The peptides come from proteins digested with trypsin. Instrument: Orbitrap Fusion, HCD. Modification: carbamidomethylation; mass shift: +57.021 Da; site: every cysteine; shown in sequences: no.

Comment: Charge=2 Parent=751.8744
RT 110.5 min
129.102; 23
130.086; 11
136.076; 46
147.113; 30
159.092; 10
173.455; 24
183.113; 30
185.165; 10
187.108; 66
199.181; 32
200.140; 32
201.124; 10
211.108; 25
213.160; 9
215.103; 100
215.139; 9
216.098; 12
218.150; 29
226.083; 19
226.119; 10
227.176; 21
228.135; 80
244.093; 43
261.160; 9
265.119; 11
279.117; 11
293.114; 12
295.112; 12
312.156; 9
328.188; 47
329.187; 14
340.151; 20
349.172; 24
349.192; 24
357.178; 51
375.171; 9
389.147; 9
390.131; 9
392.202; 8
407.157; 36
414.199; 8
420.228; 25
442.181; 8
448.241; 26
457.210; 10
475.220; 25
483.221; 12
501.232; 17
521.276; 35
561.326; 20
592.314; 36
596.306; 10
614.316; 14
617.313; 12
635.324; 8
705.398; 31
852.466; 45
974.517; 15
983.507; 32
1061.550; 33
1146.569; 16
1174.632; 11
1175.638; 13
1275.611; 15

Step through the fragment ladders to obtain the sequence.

For precursor m/z 751.8744 and charge 2+: neutral mass 1501.734 Da.

y ions, from the C-terminus, starting at water plus a proton (19.018):
y1 147.113: +128.095 = K
y2 218.150: +71.037 = A
y3 349.192: +131.042 = M
y4 420.228: +71.036 = A
y5 521.276: +101.048 = T
y6 592.314: +71.038 = A
y7 705.398: +113.084 = L/I
y8 852.466: +147.068 = F
y9 983.507: +131.041 = M
y10 1146.569: +163.062 = Y
y11 1275.611: +129.042 = E
Subtract the last y ion from the whole peptide (MH+): 227.13 = a gap, perhaps A + R, or L/I + N, or Q + V

b series, N-terminal end first, starting from the mass of a proton (1.007):
b2 228.135: +227.128 = a gap, perhaps A + R, or L/I + N, or Q + V
b3 357.178: +129.043 = E

Together the steps give [227.128 Da]EYMFLATAMAK, with each open stretch written as its mass. Each L may be isoleucine.

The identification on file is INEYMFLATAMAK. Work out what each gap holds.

Gap 227.128 -> IN (227.127)
Total: 1501.731 Da calculated, 1501.734 Da from the precursor.

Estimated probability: 0.99
Identified fragments: 129.102 y1-H2O | 130.086 y1-NH3 | 136.076 Imm-Y | 147.113 y1 | 200.140 a2 | 201.124 y2-NH3 | 211.108 b2-NH3 | 216.098 internal NE-CO | 218.150 y2 | 226.083 internal NE-H2O | 228.135 b2 | 244.093 internal NE | 261.160 internal FL | 265.119 internal EY-CO | 279.117 internal MF | 293.114 internal EY | 295.112 internal YM | 329.187 a3 | 340.151 b3-NH3 | 349.192 y3 | 357.178 b3 | 375.171 internal ATAM | 389.147 internal NEY-H2O | 392.202 internal MFL | 407.157 internal NEY | 420.228 y4 | 442.181 internal YMF | 521.276 y5 | 592.314 y6 | 705.398 y7 | 852.466 y8 | 983.507 y9 | 1146.569 y10 | 1275.611 y11